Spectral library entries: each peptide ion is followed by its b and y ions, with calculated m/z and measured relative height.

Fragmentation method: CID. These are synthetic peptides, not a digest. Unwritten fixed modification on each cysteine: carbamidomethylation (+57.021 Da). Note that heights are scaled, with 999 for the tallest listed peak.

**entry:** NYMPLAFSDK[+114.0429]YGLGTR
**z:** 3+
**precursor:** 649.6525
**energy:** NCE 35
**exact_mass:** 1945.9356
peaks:
916.954 = 20 <y15(2+)>
908.495 = 10 <y7>
837.396 = 20 <b7>
835.422 = 949 <y14(2+)>
769.902 = 999 <y13(2+)>
722.832 = 10 <b11(2+)>
666.357 = 20 <y6>
664.833 = 10 <y11(2+)>
641.300 = 10 <b10(2+)>
629.315 = 30 <y10(2+)>
555.781 = 20 <y9(2+)>
503.294 = 40 <y5>
454.751 = 10 <y7(2+)>
409.154 = 130 <b3>
333.188 = 20 <y3>
278.114 = 90 <b2>
//

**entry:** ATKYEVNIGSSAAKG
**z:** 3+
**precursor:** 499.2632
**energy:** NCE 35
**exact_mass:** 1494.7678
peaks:
919.488 = 30 <b8>
806.404 = 230 <b7>
804.421 = 40 <y9>
712.873 = 10 <y14(2+)>
710.875 = 50 <b14(2+)>
692.361 = 190 <b6>
690.378 = 140 <y8>
662.349 = 200 <y13(2+)>
646.828 = 100 <b13(2+)>
611.309 = 80 <b12(2+)>
598.301 = 40 <y12(2+)>
593.293 = 50 <b5>
577.294 = 999 <y7>
575.791 = 40 <b11(2+)>
532.275 = 70 <b10(2+)>
520.273 = 240 <y6>
516.770 = 10 <y11(2+)>
488.759 = 170 <b9(2+)>
464.250 = 60 <b4>
460.248 = 909 <b8(2+)>
452.248 = 180 <y10(2+)>
433.241 = 150 <y5>
403.706 = 280 <b7(2+)>
402.714 = 130 <y9(2+)>
346.684 = 60 <b6(2+)>
346.208 = 170 <y4>
301.187 = 80 <b3>
297.150 = 20 <b5(2+)>
275.171 = 50 <y3>
260.640 = 30 <y6(2+)>
217.124 = 20 <y5(2+)>
204.134 = 20 <y2>
173.092 = 40 <b2>
//

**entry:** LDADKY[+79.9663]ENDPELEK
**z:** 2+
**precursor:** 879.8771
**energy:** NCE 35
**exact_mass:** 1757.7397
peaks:
1612.641 = 40 <b13>
1483.599 = 40 <b12>
1370.515 = 50 <b11>
1344.572 = 20 <y10>
1216.477 = 110 <y9>
1144.419 = 719 <b9>
1029.392 = 60 <b8>
973.447 = 50 <y8>
915.350 = 50 <b7>
844.405 = 150 <y7>
823.335 = 40 <y13(2+)>
806.824 = 50 <b13(2+)>
786.307 = 50 <b6>
765.822 = 589 <y12(2+)>
742.303 = 50 <b12(2+)>
730.362 = 120 <y6>
685.761 = 20 <b11(2+)>
672.790 = 130 <y10(2+)>
621.240 = 40 <b10(2+)>
615.335 = 999 <y5>
543.277 = 30 <b5>
518.282 = 20 <y4>
515.200 = 10 <b8(2+)>
487.227 = 40 <y8(2+)>
415.182 = 30 <b4>
389.239 = 80 <y3>
276.155 = 20 <y2>
//

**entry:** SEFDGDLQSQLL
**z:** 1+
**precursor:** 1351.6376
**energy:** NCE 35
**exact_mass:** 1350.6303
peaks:
1220.543 = 999 <b11>
1135.563 = 130 <y10>
1107.459 = 320 <b10>
988.495 = 60 <y9>
979.400 = 190 <b9>
892.368 = 240 <b8>
873.468 = 60 <y8>
764.310 = 100 <b7>
701.419 = 60 <y6>
651.226 = 40 <b6>
588.335 = 80 <y5>
536.199 = 10 <b5>
479.177 = 10 <b4>
//

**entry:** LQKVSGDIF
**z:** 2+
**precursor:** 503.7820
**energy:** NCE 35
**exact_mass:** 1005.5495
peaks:
893.473 = 90 <y8>
841.478 = 809 <b8>
765.414 = 999 <y7>
728.394 = 470 <b7>
637.319 = 160 <y6>
613.367 = 60 <b6>
556.345 = 210 <b5>
538.251 = 130 <y5>
469.313 = 260 <b4>
451.219 = 240 <y4>
447.240 = 190 <y8(2+)>
421.243 = 919 <b8(2+)>
394.197 = 40 <y3>
383.211 = 20 <y7(2+)>
370.245 = 120 <b3>
364.701 = 230 <b7(2+)>
279.170 = 160 <y2>
242.150 = 440 <b2>
235.160 = 20 <b4(2+)>
166.086 = 350 <y1>
//

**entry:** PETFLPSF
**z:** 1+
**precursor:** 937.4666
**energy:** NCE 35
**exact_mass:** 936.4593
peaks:
772.388 = 310 <b7>
711.371 = 20 <y6>
685.356 = 80 <b6>
610.324 = 10 <y5>
588.303 = 999 <b5>
475.219 = 140 <b4>
463.255 = 80 <y4>
350.171 = 130 <y3>
328.150 = 140 <b3>
//

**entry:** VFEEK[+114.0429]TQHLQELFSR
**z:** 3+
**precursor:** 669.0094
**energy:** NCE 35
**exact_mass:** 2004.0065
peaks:
1029.548 = 30 <y8>
976.473 = 30 <b7>
953.476 = 80 <y14(2+)>
892.489 = 70 <y7>
879.942 = 999 <y13(2+)>
872.439 = 170 <b13(2+)>
848.415 = 30 <b6>
815.421 = 420 <y12(2+)>
798.904 = 50 <b12(2+)>
779.405 = 140 <y6>
750.900 = 350 <y11(2+)>
747.367 = 80 <b5>
742.362 = 100 <b11(2+)>
677.841 = 20 <b10(2+)>
651.346 = 190 <y5>
629.831 = 360 <y10(2+)>
613.812 = 90 <b9(2+)>
579.307 = 40 <y9(2+)>
557.270 = 40 <b8(2+)>
522.303 = 100 <y4>
515.277 = 140 <y8(2+)>
505.229 = 40 <b4>
446.748 = 20 <y7(2+)>
409.219 = 80 <y3>
376.187 = 40 <b3>
262.151 = 20 <y2>
247.144 = 130 <b2>
//

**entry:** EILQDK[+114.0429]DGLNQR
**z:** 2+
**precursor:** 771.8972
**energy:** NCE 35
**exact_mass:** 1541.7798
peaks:
1368.675 = 40 <b11>
1300.660 = 60 <y10>
1240.617 = 50 <b10>
1187.576 = 180 <y9>
1126.574 = 130 <b9>
1059.518 = 470 <y8>
1013.490 = 20 <b8>
956.468 = 190 <b7>
944.491 = 380 <y7>
841.441 = 70 <b6>
707.376 = 200 <y11(2+)>
702.353 = 390 <y6>
684.841 = 20 <b11(2+)>
650.834 = 999 <y10(2+)>
620.812 = 50 <b10(2+)>
599.304 = 120 <b5>
594.292 = 140 <y9(2+)>
587.326 = 989 <y5>
563.791 = 20 <b9(2+)>
530.305 = 150 <y4>
507.249 = 10 <b8(2+)>
484.277 = 40 <b4>
478.738 = 10 <b7(2+)>
472.749 = 50 <y7(2+)>
417.220 = 390 <y3>
356.218 = 40 <b3>
303.178 = 120 <y2>
243.134 = 30 <b2>
//